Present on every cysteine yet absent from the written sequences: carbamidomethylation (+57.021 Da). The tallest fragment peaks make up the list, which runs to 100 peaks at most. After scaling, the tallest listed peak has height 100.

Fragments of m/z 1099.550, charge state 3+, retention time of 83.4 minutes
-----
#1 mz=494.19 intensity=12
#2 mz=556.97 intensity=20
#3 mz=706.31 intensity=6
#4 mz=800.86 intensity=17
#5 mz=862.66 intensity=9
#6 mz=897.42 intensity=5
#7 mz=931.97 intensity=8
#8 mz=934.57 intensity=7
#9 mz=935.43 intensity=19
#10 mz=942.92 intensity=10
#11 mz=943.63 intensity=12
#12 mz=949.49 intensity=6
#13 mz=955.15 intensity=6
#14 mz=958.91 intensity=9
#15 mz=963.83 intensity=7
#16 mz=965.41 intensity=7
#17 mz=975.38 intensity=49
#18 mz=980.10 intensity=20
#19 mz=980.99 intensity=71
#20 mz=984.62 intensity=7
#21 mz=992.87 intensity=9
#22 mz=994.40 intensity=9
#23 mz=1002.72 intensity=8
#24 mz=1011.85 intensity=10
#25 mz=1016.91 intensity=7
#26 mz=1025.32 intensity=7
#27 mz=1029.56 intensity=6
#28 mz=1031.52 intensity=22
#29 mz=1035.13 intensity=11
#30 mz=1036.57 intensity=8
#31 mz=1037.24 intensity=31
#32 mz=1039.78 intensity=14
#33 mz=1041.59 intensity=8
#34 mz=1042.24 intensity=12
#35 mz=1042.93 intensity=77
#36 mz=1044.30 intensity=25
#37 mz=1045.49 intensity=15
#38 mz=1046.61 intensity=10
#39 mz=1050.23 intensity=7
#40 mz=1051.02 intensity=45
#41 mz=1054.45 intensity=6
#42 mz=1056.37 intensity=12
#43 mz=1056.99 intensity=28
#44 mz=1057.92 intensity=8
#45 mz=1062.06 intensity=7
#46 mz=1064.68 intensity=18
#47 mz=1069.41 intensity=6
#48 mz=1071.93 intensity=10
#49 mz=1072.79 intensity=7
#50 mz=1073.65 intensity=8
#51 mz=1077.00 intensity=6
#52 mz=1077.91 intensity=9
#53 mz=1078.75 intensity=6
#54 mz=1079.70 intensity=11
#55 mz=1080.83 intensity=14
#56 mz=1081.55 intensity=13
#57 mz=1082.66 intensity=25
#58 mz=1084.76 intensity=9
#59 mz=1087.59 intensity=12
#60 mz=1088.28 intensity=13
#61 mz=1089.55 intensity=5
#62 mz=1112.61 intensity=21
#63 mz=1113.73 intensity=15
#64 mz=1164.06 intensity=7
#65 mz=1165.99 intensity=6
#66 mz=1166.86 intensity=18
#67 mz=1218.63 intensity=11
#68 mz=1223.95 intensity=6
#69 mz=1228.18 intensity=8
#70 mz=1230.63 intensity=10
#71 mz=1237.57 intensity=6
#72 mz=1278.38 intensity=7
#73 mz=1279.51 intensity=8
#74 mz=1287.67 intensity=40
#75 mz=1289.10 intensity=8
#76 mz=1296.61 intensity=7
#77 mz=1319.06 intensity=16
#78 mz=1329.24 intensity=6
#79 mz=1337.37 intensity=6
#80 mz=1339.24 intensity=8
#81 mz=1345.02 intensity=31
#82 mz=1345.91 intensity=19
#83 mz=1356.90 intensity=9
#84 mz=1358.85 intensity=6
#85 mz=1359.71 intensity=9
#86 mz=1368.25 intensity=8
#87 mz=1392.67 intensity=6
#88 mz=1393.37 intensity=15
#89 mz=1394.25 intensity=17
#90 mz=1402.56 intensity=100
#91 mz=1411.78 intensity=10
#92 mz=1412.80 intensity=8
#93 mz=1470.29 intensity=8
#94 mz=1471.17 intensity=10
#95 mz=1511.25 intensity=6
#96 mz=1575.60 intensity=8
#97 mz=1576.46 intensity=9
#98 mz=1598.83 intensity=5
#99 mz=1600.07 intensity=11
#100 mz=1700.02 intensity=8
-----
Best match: GIWHNDNKSFLVWVN[+0.9840]EEDHLRVISMEK
Confidence: moderate
Measured neutral mass: 3295.628 Da
Peak annotations:
- 1402.56: y23++ or b23++
- 1042.93: y25+++
- 980.99: y24+++
- 975.38: y8
- 1051.02: b26+++
- 1287.67: y21++
- 1345.02: y22++
- 1112.61: y9
- 556.97: y9++
- 935.43: y23+++ or b23+++
- 1166.86: y19++
- 800.86: y13++
- 1113.73: y9 isotope
- 1393.37: b23-H2O++ or y23-H2O++
- 1080.83: y26+++
- 943.63: y15++
- 494.19: y4 or b4
- 1471.17: y24++
- 1411.78: b12
- 1230.63: y20++
- 992.87: y16++
- 862.66: y7
- 1356.90: y11
- 1700.02: y14
- 1412.80: b12 isotope
- 965.41: b8
- 1511.25: b25++

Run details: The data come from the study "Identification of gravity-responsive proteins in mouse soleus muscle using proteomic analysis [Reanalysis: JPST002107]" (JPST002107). The sample comes from Mus musculus. Digestion: trypsin. Fragment spectra were generated by CID and measured on LTQ Orbitrap Elite. Low-resolution MS/MS; allow 0.5 m/z on fragment masses.